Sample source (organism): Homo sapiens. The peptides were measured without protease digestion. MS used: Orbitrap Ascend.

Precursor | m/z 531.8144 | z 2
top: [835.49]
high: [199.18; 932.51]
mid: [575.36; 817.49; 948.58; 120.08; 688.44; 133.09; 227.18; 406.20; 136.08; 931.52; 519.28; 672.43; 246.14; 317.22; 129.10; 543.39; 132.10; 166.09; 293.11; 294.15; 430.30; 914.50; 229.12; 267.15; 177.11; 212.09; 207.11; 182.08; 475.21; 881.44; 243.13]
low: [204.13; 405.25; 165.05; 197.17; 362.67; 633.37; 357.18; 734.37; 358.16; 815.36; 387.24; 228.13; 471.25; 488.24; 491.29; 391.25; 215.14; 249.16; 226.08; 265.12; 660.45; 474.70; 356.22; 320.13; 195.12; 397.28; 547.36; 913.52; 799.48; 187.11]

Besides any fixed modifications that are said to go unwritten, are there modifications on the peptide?
No, there is none to report.

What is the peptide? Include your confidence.
1. KYLGLLENL, probability 0.99

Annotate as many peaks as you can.
575.36 -> b5 | 817.49 -> b7 | 688.44 -> b6 | 136.08 -> imm(Y) | 931.52 -> b8 | 246.14 -> y2 | 132.10 -> y1 | 914.50 -> b8-17 | 229.12 -> y2-17 | 405.25 -> b3 | 357.18 -> y3-18 | 358.16 -> y3-17 | 387.24 -> b3-18 | 228.13 -> y2-18 | 471.25 -> y4-17 | 660.45 -> a6 | 356.22 -> int(LLE) | 397.28 -> int(LGLL) | 547.36 -> a5 | 913.52 -> b8-18 | 799.48 -> b7-18

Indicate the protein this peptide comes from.
Unconventional myosin-Ic (MYO1C, O00159), residues 647 to 655.

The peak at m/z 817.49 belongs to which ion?
m/z 817.49 is identified as b7, representing the first 7 residues (KYLGLLE), charge 1+.